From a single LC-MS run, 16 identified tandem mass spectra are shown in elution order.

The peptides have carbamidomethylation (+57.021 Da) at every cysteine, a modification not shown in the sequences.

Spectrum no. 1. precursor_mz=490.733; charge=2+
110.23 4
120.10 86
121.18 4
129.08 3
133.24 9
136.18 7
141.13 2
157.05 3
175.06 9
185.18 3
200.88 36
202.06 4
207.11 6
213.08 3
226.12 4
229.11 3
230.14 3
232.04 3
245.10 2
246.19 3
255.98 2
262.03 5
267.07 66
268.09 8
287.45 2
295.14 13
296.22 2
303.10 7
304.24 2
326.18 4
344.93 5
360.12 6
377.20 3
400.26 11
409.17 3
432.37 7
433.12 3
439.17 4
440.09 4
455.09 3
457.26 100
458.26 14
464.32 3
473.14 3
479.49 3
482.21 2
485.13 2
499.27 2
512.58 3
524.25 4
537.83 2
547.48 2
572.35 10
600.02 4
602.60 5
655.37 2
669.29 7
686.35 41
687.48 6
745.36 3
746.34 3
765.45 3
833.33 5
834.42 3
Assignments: 175.06: y1, 232.04: y2, 267.07: a2, 295.14: b2, 360.12: y3, 409.17: b3, 457.26: y4, 458.26: y4 13C, 524.25: b4, 572.35: y5, 669.29: y6-NH3, 686.35: y6, 687.48: y6 13C, 833.33: y7, 834.42: y7 13C
Best candidate: FFNDPQGR
ID confidence: firm

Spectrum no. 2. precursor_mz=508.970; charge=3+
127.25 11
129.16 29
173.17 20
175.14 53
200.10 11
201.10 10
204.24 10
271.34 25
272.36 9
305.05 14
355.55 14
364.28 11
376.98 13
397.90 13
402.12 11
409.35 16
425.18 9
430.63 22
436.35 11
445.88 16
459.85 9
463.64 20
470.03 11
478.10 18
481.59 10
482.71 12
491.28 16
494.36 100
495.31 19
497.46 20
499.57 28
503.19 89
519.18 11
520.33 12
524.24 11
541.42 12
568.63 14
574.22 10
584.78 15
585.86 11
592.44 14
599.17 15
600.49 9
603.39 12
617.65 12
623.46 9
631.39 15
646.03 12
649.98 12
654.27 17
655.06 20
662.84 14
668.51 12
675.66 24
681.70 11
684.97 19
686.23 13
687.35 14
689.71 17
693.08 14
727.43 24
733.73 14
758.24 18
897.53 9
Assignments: 175.14: y1, 364.28: b6^2+, 463.64: y8^2+, 503.19: parent-H2O^3+, 541.42: y4 or b10^2+, 584.78: y10^2+, 599.17: b5, 662.84: y11^2+, 727.43: b6, 897.53: b8
Best candidate: TVRIEQIGSPIRR
ID confidence: firm

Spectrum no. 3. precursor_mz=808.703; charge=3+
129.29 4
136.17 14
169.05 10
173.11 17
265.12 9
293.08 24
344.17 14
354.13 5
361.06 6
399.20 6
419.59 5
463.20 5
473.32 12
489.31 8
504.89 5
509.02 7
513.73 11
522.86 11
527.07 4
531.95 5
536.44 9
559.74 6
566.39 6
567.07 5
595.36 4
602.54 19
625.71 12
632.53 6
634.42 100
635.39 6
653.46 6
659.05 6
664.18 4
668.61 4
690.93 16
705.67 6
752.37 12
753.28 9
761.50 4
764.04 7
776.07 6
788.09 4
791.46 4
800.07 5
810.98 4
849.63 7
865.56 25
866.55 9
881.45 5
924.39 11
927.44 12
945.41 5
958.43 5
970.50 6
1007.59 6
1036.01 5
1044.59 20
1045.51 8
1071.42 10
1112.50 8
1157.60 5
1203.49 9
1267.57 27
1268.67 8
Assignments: 265.12: a2, 293.08: b2, 473.32: b8^2+, 489.31: y4, 522.86: b9^2+, 536.44: y8^2+, 634.42: y10^2+, 690.93: y11^2+, 761.50: b6, 924.39: y7, 927.44: b8-H2O, 945.41: b8, 1044.59: b9, 1045.51: b9 13C, 1071.42: y8, 1157.60: b10, 1267.57: y10, 1268.67: y10 13C
Best candidate: YEPKQDPSVIPVM(+15.99)CCDTVNR
ID confidence: good

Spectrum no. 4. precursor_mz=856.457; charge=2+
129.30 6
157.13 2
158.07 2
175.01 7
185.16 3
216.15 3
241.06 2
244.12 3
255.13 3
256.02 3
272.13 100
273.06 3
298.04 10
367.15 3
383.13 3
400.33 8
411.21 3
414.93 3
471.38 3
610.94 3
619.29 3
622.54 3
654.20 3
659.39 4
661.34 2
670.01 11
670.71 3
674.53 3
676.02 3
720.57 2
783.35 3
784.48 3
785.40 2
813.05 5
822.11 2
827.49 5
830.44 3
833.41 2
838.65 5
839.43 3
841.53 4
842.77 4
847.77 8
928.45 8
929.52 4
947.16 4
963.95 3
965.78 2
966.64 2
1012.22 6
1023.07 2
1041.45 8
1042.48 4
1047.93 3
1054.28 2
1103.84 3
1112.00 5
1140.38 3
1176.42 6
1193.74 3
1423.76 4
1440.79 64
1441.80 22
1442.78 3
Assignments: 157.13: y1-H2O, 175.01: y1, 255.13: y2-NH3, 272.13: y2, 383.13: b3-NH3, 400.33: b3, 847.77: parent-H2O^2+, 1440.79: b14
Best candidate: RNEALGNAILATTDPR
ID confidence: good

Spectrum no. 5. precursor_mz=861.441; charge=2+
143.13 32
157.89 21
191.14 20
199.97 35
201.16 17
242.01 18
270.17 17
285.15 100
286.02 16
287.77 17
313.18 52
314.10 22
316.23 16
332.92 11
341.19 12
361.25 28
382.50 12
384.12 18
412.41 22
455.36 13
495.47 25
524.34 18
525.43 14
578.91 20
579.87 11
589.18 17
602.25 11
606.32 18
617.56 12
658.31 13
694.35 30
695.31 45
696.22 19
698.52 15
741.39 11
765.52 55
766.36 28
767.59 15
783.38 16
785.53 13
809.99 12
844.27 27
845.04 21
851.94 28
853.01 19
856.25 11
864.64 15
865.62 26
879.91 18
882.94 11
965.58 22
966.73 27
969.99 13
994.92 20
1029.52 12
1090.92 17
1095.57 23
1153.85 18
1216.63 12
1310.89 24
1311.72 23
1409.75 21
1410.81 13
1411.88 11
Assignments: 143.13: b2, 199.97: b3, 285.15: a4, 313.18: b4, 361.25: y3, 412.41: b5, 495.47: b6-H2O, 524.34: y4, 694.35: y6, 765.52: y7, 766.36: y7 13C, 864.64: y8, 965.58: y9, 1310.89: y12, 1311.72: y12 13C, 1409.75: y13, 1410.81: y13 13C
Best candidate: AAGIVTDETVAGLYGER
ID confidence: firm

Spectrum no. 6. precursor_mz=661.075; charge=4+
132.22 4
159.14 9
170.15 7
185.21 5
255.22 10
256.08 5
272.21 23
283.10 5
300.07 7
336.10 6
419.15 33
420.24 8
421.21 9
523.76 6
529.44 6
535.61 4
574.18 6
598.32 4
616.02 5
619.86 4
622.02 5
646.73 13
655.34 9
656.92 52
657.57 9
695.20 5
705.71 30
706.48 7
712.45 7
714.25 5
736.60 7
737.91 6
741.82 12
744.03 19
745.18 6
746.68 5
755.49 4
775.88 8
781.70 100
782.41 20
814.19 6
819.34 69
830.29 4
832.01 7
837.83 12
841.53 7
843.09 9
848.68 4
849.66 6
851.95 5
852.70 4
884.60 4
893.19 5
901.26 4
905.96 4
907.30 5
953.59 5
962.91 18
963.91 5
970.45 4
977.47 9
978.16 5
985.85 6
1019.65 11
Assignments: 159.14: imm(W), 272.21: a2, 300.07: b2, 419.15: y3, 420.24: y3 13C, 421.21: y7^2+, 656.92: parent-H2O^4+, 705.71: y18^3+, 741.82: b19^3+, 744.03: y19^3+, 781.70: y20^3+, 819.34: y21^3+, 841.53: y7, 977.47: b17-NH3^2+ or b17-H2O^2+
Best candidate: WLIDSRDENTGERLDGLHDPFR
ID confidence: firm

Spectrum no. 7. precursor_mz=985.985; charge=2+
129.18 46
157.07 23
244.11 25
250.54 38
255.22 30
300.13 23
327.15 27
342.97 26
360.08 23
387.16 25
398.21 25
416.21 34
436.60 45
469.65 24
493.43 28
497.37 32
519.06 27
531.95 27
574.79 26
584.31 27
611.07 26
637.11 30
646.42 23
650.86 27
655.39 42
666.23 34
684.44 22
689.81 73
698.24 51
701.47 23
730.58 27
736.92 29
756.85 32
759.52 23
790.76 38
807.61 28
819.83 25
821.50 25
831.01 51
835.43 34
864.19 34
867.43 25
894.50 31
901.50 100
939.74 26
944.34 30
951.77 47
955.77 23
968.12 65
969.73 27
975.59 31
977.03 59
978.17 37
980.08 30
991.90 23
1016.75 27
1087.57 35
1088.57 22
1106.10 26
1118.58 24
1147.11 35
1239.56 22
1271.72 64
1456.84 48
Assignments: 157.07: y1-H2O, 327.15: b4-H2O, 398.21: b5-H2O, 416.21: b5, 497.37: b6-H2O, 867.43: b10-NH3, 901.50: y8, 977.03: parent-H2O^2+, 1087.57: y10, 1088.57: y10 13C, 1271.72: y12, 1456.84: y14
Best candidate: SAADAVNAALADPDAVMVNR
ID confidence: good

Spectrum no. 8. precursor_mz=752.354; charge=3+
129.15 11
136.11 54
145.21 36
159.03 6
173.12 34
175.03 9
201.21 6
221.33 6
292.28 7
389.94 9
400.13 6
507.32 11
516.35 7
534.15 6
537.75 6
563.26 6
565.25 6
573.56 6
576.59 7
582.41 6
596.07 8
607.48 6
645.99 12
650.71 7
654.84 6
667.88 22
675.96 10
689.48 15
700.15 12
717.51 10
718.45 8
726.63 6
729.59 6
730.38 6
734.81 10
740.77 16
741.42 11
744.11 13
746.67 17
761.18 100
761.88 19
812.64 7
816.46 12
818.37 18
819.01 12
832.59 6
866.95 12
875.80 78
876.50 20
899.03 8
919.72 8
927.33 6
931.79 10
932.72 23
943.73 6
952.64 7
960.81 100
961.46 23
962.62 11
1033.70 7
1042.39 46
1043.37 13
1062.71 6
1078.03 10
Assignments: 136.11: imm(Y), 145.21: a2, 159.03: imm(W), 173.12: b2, 175.03: y1, 507.32: y4, 667.88: y10^2+, 746.67: parent-H2O^3+, 761.18: y11^2+, 816.46: b13-H2O^2+, 818.37: y12^2+, 875.80: y13^2+, 931.79: y14^2+, 952.64: y7, 960.81: y15^2+, 1042.39: y16^2+
Best candidate: TAYGINDWRPEWCVGQFR
ID confidence: firm

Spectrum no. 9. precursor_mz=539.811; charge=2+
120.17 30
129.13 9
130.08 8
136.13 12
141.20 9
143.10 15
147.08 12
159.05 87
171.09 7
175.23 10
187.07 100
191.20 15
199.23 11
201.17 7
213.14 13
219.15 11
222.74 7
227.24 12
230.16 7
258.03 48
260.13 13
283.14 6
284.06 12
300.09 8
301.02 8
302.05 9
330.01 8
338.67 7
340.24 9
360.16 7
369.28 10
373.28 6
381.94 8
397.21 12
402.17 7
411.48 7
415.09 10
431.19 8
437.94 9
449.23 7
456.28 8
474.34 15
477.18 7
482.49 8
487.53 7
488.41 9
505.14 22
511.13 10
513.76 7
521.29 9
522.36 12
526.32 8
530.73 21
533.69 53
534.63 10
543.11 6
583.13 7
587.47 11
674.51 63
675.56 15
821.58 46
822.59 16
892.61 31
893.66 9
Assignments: 120.17: imm(F), 129.13: y1-H2O, 147.08: y1, 159.05: a2, 187.07: b2, 230.16: a3, 258.03: b3, 260.13: y2, 373.28: y3, 411.48: y7^2+, 456.28: y4-H2O, 474.34: y4, 482.49: y9^2+, 530.73: parent-H2O^2+, 587.47: y5, 674.51: y6, 675.56: y6 13C, 821.58: y7, 822.59: y7 13C, 892.61: y8, 893.66: y8 13C
Best candidate: DAAFSLTILK
ID confidence: firm

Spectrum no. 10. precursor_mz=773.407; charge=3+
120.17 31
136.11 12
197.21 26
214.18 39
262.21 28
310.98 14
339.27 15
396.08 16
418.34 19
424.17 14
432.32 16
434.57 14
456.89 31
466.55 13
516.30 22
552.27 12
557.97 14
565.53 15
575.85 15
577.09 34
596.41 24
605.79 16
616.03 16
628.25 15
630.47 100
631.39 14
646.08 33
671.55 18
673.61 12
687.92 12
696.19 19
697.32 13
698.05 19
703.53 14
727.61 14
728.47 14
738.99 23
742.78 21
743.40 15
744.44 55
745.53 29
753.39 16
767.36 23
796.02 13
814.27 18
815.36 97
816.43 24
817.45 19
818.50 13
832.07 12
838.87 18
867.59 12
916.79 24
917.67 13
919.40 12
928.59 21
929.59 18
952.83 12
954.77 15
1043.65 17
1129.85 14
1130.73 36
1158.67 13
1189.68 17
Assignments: 120.17: imm(F), 136.11: imm(Y), 214.18: b2, 418.34: y4, 434.57: b8^2+, 552.27: b5, 565.53: b10^2+, 630.47: y6, 631.39: y6 13C, 696.19: b12^2+, 743.40: b13-H2O^2+, 744.44: y7, 745.53: y7 13C, 815.36: y8, 816.43: y8 13C, 867.59: b8, 928.59: y9, 1189.68: y11
Best candidate: VNPLKAEDYVFNLANPDGTIK
ID confidence: firm

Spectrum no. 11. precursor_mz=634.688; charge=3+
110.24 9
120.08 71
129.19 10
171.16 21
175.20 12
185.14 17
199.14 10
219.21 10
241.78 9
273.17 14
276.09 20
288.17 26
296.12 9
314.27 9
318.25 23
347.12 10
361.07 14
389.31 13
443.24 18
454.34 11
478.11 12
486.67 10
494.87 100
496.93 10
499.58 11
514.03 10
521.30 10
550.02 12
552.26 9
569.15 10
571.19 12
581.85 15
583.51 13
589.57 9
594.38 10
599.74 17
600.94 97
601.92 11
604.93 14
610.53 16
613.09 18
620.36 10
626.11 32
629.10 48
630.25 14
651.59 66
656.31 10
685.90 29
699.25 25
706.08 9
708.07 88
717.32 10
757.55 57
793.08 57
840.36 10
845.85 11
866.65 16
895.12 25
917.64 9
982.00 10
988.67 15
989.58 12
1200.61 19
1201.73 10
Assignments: 120.08: imm(F), 129.19: y1-H2O, 171.16: b2, 318.25: b3, 389.31: b4, 494.87: y9^2+, 521.30: y5, 552.26: y10^2+, 600.94: y11^2+, 620.36: y6, 629.10: parent-H2O^3+, 651.59: y12^2+, 708.07: y13^2+, 757.55: y14^2+, 793.08: y15^2+, 866.65: y16^2+, 895.12: y17^2+, 988.67: y9, 989.58: y9 13C, 1200.61: y11, 1201.73: y11 13C
Best candidate: IGFAVLTPDPDRVVAGFK
ID confidence: firm

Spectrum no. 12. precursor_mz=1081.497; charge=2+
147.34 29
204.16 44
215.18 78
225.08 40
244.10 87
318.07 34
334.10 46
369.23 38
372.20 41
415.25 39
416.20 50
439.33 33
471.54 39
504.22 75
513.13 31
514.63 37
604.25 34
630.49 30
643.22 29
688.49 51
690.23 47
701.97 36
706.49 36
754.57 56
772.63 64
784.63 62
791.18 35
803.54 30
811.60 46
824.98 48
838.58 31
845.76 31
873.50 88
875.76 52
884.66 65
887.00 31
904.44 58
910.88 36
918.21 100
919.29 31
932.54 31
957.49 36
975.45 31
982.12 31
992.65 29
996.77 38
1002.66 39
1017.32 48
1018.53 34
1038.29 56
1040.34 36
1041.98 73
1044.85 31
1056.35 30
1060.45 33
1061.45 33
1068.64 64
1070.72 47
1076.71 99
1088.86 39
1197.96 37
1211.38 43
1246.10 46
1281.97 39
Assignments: 147.34: y1, 204.16: y2, 215.18: a2, 225.08: b2-H2O, 318.07: y3, 372.20: b3, 504.22: y5, 630.49: y12^2+, 688.49: y7, 803.54: y8, 918.21: y9, 919.29: y9 13C, 1017.32: y10 or y19^2+
Best candidate: EIELDDGMIEVDDAIDANGK
ID confidence: firm

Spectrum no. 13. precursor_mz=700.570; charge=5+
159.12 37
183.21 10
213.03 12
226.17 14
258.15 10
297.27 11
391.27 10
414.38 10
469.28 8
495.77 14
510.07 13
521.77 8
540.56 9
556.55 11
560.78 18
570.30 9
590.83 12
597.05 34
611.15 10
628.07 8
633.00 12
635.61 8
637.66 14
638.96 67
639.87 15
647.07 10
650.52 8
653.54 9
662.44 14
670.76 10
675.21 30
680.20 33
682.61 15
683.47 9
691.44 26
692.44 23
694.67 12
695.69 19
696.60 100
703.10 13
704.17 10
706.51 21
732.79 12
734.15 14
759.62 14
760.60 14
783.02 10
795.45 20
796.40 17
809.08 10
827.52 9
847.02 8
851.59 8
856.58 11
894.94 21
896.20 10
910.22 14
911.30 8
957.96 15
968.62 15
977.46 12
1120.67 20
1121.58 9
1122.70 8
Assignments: 159.12: imm(W), 258.15: b2, 391.27: y6^2+, 414.38: b7^2+, 597.05: y17^3+, 647.07: y11^2+, 682.61: y12^2+, 827.52: b7, 894.94: y17^2+, 968.62: b17^2+, 1120.67: y9, 1121.58: y9 13C
Best candidate: AWDGQLRQPVFLLWPGAVTATAPIEGFQHHR
ID confidence: good

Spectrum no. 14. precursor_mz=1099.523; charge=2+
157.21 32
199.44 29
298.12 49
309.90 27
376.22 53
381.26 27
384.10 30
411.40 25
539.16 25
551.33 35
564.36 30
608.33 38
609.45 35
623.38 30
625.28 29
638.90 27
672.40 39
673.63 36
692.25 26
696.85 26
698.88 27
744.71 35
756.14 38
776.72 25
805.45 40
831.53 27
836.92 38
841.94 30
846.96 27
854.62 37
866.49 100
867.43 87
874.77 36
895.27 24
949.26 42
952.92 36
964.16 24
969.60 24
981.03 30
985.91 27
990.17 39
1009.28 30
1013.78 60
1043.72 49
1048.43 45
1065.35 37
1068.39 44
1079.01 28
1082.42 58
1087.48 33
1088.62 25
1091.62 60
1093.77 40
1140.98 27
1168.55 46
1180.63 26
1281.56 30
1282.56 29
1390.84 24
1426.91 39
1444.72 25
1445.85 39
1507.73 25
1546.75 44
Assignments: 157.21: a2 or y1-H2O, 298.12: b3, 376.22: y4, 411.40: b4, 539.16: y5, 625.28: a6, 866.49: y8, 1281.56: y11, 1282.56: y11 13C, 1444.72: y12
Best candidate: SPLIELTYNWDPETYSGGR
ID confidence: good

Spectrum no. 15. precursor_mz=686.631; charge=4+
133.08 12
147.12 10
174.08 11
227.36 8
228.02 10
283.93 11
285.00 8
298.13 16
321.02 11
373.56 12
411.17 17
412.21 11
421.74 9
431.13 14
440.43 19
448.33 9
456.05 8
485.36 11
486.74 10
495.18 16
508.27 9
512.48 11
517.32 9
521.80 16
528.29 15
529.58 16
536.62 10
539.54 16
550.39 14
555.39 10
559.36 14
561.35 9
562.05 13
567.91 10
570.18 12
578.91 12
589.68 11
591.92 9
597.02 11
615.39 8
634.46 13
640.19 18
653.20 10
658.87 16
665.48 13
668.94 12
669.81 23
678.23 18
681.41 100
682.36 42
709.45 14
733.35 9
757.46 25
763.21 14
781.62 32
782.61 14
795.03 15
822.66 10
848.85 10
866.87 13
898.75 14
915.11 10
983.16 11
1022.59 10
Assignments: 147.12: y1, 485.36: b9^2+, 508.27: y4-NH3, 591.92: b11^2+, 709.45: y6, 757.46: b7, 781.62: y14^2+, 822.66: y7, 1022.59: y9 or y19^2+
Best candidate: LDEGERGLVNVPEAIETVLALIQHK
ID confidence: good

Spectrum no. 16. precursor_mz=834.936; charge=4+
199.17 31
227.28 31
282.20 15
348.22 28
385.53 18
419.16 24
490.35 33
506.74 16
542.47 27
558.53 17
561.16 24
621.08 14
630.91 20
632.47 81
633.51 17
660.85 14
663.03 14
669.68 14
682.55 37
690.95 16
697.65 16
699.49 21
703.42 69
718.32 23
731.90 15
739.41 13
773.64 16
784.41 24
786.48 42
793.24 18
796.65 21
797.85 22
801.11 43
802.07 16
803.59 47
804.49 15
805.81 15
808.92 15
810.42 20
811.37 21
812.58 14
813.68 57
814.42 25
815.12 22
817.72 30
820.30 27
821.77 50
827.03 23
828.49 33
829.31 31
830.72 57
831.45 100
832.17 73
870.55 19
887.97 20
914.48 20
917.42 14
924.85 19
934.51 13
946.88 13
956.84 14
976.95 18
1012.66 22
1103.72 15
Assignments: 199.17: a2, 227.28: b2, 348.22: y4, 419.16: y5, 490.35: y6, 561.16: y7, 632.47: y8, 633.51: y8 13C, 703.42: y9, 773.64: y17^2+, 784.41: y10-H2O, 830.72: parent-H2O^4+, 917.42: y11, 1012.66: b10, 1103.72: y13
Best candidate: ILVADGTENVAVNTPIAIIAEEGEDVAAAAASGGK
ID confidence: good

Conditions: The sample analysed here came from Methylorubrum extorquens PA1. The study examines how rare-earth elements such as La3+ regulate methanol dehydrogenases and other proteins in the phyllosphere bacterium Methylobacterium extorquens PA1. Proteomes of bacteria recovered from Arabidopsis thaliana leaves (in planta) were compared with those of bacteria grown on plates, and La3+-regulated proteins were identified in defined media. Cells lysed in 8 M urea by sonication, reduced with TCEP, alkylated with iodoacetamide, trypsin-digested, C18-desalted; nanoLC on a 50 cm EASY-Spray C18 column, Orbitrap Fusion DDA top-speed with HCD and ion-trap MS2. The sample: strain: PA1; material: bacterial cells; setting: in planta (Arabidopsis thaliana phyllosphere). The peptides come from proteins digested with trypsin. The measurements used Orbitrap Fusion as the mass spectrometer and HCD for fragmentation. MS2 resolution: low (0.5 m/z tolerance).